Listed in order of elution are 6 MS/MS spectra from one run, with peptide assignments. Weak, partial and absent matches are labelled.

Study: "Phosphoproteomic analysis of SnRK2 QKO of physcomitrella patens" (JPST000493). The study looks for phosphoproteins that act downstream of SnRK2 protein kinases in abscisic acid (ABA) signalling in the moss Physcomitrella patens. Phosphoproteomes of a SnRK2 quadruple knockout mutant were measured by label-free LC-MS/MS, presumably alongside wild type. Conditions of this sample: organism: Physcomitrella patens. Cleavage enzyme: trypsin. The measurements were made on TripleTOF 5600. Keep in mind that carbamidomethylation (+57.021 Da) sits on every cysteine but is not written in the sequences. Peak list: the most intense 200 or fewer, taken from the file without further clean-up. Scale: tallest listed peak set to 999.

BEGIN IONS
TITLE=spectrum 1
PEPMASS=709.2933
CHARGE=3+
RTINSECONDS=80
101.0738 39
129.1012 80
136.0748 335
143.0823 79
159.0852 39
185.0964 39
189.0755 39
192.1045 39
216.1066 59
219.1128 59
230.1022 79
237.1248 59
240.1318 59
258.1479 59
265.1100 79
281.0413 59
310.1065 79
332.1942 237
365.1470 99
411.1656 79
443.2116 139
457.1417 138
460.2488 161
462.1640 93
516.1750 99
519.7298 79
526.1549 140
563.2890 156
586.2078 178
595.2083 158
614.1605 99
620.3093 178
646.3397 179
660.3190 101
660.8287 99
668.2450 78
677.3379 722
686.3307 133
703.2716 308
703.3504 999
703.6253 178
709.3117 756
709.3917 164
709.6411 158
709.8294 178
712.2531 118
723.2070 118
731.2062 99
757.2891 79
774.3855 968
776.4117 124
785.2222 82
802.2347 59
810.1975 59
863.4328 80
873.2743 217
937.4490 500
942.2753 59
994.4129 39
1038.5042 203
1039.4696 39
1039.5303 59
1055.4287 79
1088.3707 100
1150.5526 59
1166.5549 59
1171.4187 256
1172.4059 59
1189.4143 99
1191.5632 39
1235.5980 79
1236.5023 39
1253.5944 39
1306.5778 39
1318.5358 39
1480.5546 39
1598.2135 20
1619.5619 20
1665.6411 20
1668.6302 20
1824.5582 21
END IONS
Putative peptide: TS[Phospho]SGNM[Oxidation]GAASGATYAGWQGQK [0.35]; or T[Phospho]SSGNM[Oxidation]GAASGATYAGWQGQK [0.30]; or TSS[Phospho]GNM[Oxidation]GAASGATYAGWQGQK [0.30]
Same sequence; the site is what is uncertain.
Assignments (top candidate): {"332.1942": "y3", "460.2488": "y4", "646.3397": "y5", "703.3504": "y6", "774.3855": "y7", "937.4490": "y8", "1038.5042": "y9", "1166.5549": "y11", "1253.5944": "y12", "731.2062": "b7", "802.2347": "b8", "873.2743": "b9", "1088.3707": "b12", "1189.4143": "b13", "1480.5546": "b16", "129.1012": "y1-18", "258.1479": "y2-17", "686.3307": "y6-17", "1235.5980": "y12-18", "785.2222": "b8-17", "1171.4187": "b13-18", "1172.4059": "b13-17", "703.6253": "parent-17^3", "143.0823": "int AA", "136.0748": "Y immonium"}

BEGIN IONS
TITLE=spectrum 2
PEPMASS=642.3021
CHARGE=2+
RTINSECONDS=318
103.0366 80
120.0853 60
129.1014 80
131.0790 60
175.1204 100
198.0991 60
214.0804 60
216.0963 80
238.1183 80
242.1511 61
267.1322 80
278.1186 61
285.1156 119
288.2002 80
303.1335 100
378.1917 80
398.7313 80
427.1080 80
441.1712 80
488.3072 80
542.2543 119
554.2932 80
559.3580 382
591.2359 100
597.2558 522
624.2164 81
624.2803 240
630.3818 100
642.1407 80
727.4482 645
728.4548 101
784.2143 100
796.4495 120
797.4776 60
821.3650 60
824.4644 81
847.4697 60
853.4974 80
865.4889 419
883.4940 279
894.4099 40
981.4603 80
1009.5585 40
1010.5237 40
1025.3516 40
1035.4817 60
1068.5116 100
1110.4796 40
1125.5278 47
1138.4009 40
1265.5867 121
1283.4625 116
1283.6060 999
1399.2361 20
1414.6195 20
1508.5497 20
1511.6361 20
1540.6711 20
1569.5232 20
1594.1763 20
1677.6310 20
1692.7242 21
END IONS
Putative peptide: ASGSSS[Phospho]PAASLLR [0.85]; or ASGSS[Phospho]SPAASLLR [0.15]
Same sequence; the site is what is uncertain.
Assignments (top candidate): {"175.1204": "y1", "288.2002": "y2", "559.3580": "y5", "630.3818": "y6", "727.4482": "y7", "981.4603": "y9", "1068.5116": "y10", "1125.5278": "y11", "216.0963": "b3", "303.1335": "b4", "398.7313": "y8-98^2", "883.4940": "y9-98", "285.1156": "b4-18", "131.0790": "a2", "1283.6060": "parent", "728.4548": "y7 isotope"}

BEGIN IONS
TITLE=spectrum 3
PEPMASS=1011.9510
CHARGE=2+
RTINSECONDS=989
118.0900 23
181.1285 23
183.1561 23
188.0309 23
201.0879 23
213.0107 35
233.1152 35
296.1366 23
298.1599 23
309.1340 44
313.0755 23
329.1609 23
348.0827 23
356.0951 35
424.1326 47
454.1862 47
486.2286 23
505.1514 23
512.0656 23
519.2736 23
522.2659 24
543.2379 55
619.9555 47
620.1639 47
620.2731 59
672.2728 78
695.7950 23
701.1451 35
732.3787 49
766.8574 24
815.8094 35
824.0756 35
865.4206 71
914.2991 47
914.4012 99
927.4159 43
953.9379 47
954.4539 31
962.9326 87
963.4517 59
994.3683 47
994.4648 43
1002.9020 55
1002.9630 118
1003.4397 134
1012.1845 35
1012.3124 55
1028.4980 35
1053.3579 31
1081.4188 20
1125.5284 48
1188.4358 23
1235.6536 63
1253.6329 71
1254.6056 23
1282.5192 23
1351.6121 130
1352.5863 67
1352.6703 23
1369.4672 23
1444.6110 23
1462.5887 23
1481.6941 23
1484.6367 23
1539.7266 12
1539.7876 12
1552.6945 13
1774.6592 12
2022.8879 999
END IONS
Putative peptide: EAAAEAEPEPTTDATS[Phospho]PKK [0.80]; or EAAAEAEPEPTTDAT[Phospho]SPKK [0.05]
Same sequence; the site is what is uncertain.
Assignments (top candidate): {"927.4159": "y8", "1125.5284": "y10", "1351.6121": "y12", "201.0879": "b2", "543.2379": "b6", "672.2728": "b7", "1484.6367": "b15", "1253.6329": "y12-98", "454.1862": "b5-18", "1002.9630": "parent-18^2", "1003.4397": "parent-17^2", "2022.8879": "parent"}

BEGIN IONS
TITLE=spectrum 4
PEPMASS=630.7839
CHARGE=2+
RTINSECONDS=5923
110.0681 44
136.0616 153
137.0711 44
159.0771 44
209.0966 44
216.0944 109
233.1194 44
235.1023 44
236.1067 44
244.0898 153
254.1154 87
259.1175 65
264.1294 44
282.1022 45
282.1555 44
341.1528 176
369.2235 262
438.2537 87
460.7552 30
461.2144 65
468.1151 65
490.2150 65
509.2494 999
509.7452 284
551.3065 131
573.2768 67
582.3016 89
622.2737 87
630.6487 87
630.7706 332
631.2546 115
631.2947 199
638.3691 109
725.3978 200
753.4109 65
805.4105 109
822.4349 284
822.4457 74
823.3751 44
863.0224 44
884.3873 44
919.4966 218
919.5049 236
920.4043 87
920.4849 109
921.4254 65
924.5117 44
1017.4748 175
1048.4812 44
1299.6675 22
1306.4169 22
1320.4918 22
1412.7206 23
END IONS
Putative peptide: NEPPSSLS[Phospho]PPR [0.90]
Assignments: {"369.2235": "y3", "823.3751": "y7", "920.4043": "y8", "1017.4748": "y9", "509.2494": "y9^2", "244.0898": "b2", "438.2537": "y4-98", "638.3691": "y6-98", "725.3978": "y7-98", "822.4457": "y8-98", "919.4966": "y9-98", "216.0944": "a2", "622.2737": "parent-17^2"}

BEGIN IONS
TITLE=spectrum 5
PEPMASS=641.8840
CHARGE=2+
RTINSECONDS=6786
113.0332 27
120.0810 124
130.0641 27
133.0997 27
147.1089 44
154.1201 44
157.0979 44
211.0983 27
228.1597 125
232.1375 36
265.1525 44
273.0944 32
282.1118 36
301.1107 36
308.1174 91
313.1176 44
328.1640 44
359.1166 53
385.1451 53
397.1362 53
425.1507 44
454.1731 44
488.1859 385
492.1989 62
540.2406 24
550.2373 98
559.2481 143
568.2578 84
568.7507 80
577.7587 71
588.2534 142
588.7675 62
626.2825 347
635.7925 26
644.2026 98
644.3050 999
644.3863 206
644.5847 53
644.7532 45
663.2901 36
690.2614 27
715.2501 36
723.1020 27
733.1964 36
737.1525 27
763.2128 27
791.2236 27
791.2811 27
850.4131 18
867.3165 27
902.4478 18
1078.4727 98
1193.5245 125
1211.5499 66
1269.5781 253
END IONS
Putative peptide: unidentified

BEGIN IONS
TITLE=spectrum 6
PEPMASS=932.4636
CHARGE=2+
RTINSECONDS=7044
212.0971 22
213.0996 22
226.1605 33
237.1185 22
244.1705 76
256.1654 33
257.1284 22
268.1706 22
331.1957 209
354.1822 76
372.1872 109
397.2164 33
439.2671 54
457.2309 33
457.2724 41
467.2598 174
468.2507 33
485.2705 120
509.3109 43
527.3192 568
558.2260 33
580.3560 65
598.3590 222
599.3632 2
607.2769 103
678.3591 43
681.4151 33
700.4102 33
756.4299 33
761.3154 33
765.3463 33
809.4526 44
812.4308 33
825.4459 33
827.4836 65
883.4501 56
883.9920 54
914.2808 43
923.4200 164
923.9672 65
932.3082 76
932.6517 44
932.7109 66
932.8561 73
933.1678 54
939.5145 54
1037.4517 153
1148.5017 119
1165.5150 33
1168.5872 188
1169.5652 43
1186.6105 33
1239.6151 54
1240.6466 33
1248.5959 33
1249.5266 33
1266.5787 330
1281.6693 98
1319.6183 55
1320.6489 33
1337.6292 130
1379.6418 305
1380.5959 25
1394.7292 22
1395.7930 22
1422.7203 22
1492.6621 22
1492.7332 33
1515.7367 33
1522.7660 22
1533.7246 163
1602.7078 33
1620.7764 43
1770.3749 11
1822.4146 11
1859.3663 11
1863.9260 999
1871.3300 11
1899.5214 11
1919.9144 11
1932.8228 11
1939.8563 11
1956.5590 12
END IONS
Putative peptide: AAQTIITQNS[Phospho]ASAPVSPK [0.55]; or AAQTIITQNSAS[Phospho]APVSPK [0.40]
Same sequence; the site is what is uncertain.
Assignments (top candidate): {"331.1957": "y3", "527.3192": "y5", "756.4299": "y8", "923.4200": "y9", "1037.4517": "y10", "1165.5150": "y11", "1379.6418": "y13", "1492.7332": "y14", "372.1872": "b4", "485.2705": "b5", "598.3590": "b6", "1266.5787": "b12", "1337.6292": "b13", "1533.7246": "b15", "1620.7764": "b16", "509.3109": "y5-18", "825.4459": "y9-98", "1148.5017": "y11-17", "1281.6693": "y13-98", "812.4308": "y16-98^2", "354.1822": "b4-18", "467.2598": "b5-18", "468.2507": "b5-17", "580.3560": "b6-18", "809.4526": "b8-18", "1168.5872": "b12-98", "1249.5266": "b12-17", "1239.6151": "b13-98", "1319.6183": "b13-18", "1515.7367": "b15-18", "1522.7660": "b16-98", "457.2724": "a5", "923.9672": "parent-17^2", "1863.9260": "parent", "599.3632": "b6 isotope"}